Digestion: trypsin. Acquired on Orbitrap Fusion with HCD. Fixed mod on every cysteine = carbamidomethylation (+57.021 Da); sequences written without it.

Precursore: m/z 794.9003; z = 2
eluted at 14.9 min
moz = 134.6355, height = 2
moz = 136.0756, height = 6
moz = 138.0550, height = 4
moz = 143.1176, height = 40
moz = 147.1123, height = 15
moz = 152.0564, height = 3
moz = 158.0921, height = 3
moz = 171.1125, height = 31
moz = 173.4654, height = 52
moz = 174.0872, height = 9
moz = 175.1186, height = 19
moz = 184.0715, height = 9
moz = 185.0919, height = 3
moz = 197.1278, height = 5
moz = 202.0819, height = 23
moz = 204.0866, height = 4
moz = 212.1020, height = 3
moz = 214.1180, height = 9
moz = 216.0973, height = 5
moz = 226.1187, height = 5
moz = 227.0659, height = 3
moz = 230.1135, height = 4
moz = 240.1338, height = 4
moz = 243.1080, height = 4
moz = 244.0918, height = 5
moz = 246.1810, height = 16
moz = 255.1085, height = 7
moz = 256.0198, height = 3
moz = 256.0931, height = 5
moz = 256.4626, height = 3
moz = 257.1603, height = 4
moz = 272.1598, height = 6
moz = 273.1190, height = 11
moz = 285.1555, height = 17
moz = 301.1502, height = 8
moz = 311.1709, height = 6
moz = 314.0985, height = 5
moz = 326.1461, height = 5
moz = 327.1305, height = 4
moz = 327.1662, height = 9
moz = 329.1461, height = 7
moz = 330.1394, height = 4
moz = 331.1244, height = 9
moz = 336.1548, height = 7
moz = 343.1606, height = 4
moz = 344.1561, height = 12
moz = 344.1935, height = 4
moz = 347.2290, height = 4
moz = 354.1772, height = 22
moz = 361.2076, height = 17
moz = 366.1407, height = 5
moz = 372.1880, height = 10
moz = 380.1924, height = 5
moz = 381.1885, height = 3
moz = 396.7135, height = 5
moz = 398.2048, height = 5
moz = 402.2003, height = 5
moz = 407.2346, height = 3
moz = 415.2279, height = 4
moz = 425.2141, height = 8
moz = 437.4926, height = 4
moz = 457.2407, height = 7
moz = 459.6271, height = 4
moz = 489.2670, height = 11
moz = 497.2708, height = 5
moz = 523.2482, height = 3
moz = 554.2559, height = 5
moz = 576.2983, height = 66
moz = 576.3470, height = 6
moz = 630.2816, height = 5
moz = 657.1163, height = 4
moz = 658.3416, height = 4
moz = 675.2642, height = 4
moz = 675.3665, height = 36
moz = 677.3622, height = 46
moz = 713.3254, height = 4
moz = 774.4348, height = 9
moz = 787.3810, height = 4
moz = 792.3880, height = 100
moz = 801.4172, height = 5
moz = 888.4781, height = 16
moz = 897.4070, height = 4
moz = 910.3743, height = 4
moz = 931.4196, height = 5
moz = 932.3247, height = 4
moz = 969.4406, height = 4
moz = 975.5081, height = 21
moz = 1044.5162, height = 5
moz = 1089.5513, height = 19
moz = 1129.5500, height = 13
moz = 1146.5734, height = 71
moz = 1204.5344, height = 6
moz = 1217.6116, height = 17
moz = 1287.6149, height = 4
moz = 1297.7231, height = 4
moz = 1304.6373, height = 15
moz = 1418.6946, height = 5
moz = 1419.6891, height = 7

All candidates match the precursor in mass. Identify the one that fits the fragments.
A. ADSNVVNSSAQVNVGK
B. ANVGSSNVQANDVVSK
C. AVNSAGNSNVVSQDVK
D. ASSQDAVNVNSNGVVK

Choice C (AVNSAGNSNVVSQDVK). b and y ions matched: 2 for A, 4 for B, 17 for C and 2 for D.

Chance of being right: 99%
Fragment annotation:
m/z 143.1176: a2
m/z 147.1123: y1
m/z 171.1125: b2
m/z 174.0872: int NS-CO
m/z 184.0715: int NS-H2O
m/z 202.0819: int NS
m/z 214.1180: int VN
m/z 216.0973: int SQ
m/z 243.1080: int AGN
m/z 244.0918: int QD
m/z 246.1810: y2
m/z 255.1085: int NSA-H2O
m/z 257.1603: a3
m/z 273.1190: int NSA
m/z 285.1555: b3
m/z 301.1502: int VNS
m/z 330.1394: int NSAG
m/z 331.1244: int SQD
m/z 343.1606: int QDV
m/z 344.1935: a4
m/z 354.1772: b4-H2O
m/z 361.2076: y3
m/z 372.1880: b4
m/z 425.2141: b5-H2O
m/z 489.2670: y4
m/z 576.2983: y5
m/z 658.3416: y6-NH3
m/z 675.3665: y6
m/z 774.4348: y7
m/z 888.4781: y8
m/z 897.4070: b10-NH3
m/z 975.5081: y9
m/z 1089.5513: y10
m/z 1129.5500: y11-NH3
m/z 1146.5734: y11
m/z 1217.6116: y12
m/z 1287.6149: y13-NH3
m/z 1304.6373: y13
m/z 1418.6946: y14
m/z 1419.6891: y14 isotope